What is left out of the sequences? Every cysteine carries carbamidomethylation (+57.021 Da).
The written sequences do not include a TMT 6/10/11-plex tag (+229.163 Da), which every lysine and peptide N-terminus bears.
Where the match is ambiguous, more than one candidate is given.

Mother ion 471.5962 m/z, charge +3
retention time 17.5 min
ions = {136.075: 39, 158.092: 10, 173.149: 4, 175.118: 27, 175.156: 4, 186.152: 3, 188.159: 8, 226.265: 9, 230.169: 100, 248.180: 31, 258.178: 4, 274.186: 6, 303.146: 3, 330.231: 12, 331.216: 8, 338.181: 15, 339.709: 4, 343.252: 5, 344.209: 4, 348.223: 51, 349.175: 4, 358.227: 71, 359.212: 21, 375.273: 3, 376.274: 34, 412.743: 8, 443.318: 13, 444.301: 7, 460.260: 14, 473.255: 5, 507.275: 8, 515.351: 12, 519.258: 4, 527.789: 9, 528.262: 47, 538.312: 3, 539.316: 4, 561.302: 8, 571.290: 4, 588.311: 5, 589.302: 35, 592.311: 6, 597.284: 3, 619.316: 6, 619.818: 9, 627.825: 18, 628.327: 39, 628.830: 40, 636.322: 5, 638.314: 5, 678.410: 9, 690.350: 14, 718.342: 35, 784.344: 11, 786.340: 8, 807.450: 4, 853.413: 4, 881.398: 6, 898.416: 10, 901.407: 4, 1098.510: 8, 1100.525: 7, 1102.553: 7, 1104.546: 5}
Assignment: ETEEYRK (0.99)
Mods: only the fixed ones
Intensity explained: 46%
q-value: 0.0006
Protein match: DDB1- and CUL4-associated factor 1 (DCAF1, Q9Y4B6)
Observed mass: 1411.767 Da
What each peak is:
- 230.169: whole tag
- 348.223: y3 2+
- 136.075: imm. Y
- 718.342: b4
- 589.302: b3
- 376.274: y1
- 359.212: b1
- 460.260: b2
- 690.350: a4
- 515.351: y2-NH3
- 527.789: y6 2+
- 678.410: y3-NH3
- 561.302: a3
- 412.743: y4 2+
- 331.216: a1
- 881.398: b5
- 519.258: b6 2+
- 258.178: y2-NH3 2+
- 339.709: y3-NH3 2+
- 807.450: y4-NH3
- 571.290: b3-H2O
- 853.413: a5

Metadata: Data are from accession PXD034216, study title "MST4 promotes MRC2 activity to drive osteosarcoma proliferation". Origin (species): Homo sapiens. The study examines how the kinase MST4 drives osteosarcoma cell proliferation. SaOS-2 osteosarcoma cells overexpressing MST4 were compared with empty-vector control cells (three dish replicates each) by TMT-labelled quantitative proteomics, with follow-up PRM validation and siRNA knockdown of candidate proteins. Experimental condition: strain: SaOS-2; material: osteosarcoma cells; tmt mix: MST4 overexpression and empty vector control, three replicates each. Proteins were subjected to digestion with trypsin. The mass spectrometer used was Orbitrap Fusion, with HCD as the fragmentation method.